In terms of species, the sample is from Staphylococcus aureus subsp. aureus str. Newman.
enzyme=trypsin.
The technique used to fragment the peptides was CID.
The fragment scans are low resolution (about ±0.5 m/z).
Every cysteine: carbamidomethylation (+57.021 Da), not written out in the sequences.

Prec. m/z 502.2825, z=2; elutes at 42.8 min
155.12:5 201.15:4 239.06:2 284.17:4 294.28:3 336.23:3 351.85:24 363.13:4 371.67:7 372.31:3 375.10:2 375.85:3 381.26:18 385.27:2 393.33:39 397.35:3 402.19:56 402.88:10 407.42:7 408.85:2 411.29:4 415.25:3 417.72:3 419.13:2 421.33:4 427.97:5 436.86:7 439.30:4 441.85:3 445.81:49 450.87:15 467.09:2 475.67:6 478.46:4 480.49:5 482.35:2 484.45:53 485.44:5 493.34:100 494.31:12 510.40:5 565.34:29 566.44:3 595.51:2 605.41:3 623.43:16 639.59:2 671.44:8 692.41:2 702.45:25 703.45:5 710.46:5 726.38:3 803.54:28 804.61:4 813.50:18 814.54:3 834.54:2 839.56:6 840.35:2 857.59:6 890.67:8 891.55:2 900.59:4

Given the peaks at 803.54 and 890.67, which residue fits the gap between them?
The gap comes to 87.13. The residue that fits is serine (S), residue mass 87.03.

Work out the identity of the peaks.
{"294.28": "y2+", "381.26": "y3+", "565.34": "y5+", "702.45": "y6+", "351.85": "y6++", "803.54": "y7+", "402.19": "y7++", "890.67": "y8+", "445.81": "y8++", "201.15": "b2+", "439.30": "b4+", "510.40": "b5+", "623.43": "b6+", "710.46": "b7+", "857.59": "b8+", "393.33": "y7-H2O++", "284.17": "b3-H2O+", "421.33": "b4-H2O+", "605.41": "b6-H2O+", "692.41": "b7-H2O+", "839.56": "b8-H2O+", "411.29": "a4+", "482.35": "a5+", "493.34": "precursor-H2O++", "566.44": "y5+ isotope", "703.45": "y6+ isotope", "804.61": "y7+ isotope", "891.55": "y8+ isotope"}

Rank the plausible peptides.
LSTHAISFK
Probability: 99%

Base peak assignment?
m/z 493.34 is due to precursor-H2O++, that is, the whole peptide after loss of water.

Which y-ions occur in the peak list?
y2, y3, y5, y6, y7 and y8.

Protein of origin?
Pyruvate carboxylase (pycA, A0A0H3JRU9), residues 398 to 406.

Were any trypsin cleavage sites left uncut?
None.